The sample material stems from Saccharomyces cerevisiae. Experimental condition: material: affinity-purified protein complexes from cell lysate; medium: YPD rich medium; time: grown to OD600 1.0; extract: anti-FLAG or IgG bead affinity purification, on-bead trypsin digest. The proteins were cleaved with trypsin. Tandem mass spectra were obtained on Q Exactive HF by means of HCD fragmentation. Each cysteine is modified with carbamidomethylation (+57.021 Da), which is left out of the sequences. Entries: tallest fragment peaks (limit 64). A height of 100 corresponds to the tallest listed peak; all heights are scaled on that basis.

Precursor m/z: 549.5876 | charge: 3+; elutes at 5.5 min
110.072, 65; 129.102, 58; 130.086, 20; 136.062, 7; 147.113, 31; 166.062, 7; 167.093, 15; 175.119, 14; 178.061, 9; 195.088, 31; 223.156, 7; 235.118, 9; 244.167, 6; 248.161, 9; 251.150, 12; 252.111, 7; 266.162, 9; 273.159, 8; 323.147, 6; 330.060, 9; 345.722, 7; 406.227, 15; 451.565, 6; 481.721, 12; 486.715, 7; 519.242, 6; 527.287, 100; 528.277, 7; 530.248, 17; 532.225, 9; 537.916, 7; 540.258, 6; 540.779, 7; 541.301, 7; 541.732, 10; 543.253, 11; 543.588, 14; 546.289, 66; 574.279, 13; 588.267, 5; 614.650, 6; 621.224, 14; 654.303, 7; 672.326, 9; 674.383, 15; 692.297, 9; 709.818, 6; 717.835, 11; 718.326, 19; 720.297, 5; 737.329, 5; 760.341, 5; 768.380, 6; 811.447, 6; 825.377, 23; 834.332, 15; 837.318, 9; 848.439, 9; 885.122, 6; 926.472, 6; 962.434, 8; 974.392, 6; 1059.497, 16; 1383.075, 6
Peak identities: 175.12 y1 +R, 574.28 y5, 825.38 y8 +GGH, 962.43 y9 +H, 481.72 y9++, 1059.50 y10 +P, 530.25 y10++, 195.09 b2 +GH, 323.15 b3 +Q, 588.27 b5 +QH, 654.30 y12-NH3++, 718.33 y13-NH3++, 167.09 a2, 543.59 parent-H2O+++, 252.11 int. HGG, 110.07 imm H
Peptide call: GHQQHPHGGHGPMNR
How sure: 0.99
Other contenders: -
Modifications: none | Molecular formula: C67H99N29O19S | Backbone bonds with an ion: 7 of 14 | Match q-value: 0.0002 | Protein match: Protein PSP2 (PSP2, P50109) | Cleavage: one end was not made by the enzyme | Order not fixed by the main ion series: G1-H2, Q4-H5, G8-H10, G11-N14